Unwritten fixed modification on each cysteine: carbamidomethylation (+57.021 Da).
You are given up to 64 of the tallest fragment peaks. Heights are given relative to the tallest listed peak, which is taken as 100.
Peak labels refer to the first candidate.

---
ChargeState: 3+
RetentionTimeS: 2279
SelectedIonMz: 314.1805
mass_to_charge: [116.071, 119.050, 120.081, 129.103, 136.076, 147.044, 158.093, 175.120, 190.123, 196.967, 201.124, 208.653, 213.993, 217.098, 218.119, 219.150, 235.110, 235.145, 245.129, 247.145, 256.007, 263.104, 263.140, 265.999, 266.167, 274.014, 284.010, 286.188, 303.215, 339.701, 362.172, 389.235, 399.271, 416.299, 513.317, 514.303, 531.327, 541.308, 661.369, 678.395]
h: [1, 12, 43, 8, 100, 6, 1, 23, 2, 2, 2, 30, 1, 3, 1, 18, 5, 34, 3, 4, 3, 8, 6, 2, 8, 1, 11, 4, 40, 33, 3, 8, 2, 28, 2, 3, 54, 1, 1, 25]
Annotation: 175.120: y1 +R | 303.215: y2 +K | 416.299: y3 +I | 208.653: y3^2+ | 531.327: y4 +D | 266.167: y4^2+ | 678.395: y5 +F | 339.701: y5^2+ | 389.235: y6^2+ +V | 263.140: b2 +YV | 158.093: y1-NH3 | 286.188: y2-NH3 | 399.271: y3-NH3 | 513.317: y4-H2O | 514.303: y4-NH3 | 661.369: y5-NH3 | 245.129: b2-H2O | 235.145: a2 | 219.150: internal VF-CO | 235.110: internal FD-CO | 247.145: internal VF | 263.104: internal FD | 362.172: internal VFD | 120.081: imm F | 136.076: imm Y
Call: YVFDIKR - almost certain
Theoretical neutral mass: 939.5178 Da; Matched intensity: 90%; Backbone bonds with an ion: 6 of 6; Protein match: E3 ubiquitin-protein ligase MYLIP (MYLIP, Q8WY64); Location: 311-317; Organism: Homo sapiens; Measured neutral mass: 939.520 Da; Order not shown by the fragments: none

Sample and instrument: Organism of origin: Homo sapiens. The proteins underwent trypsin digestion. The fragmentation method was HCD.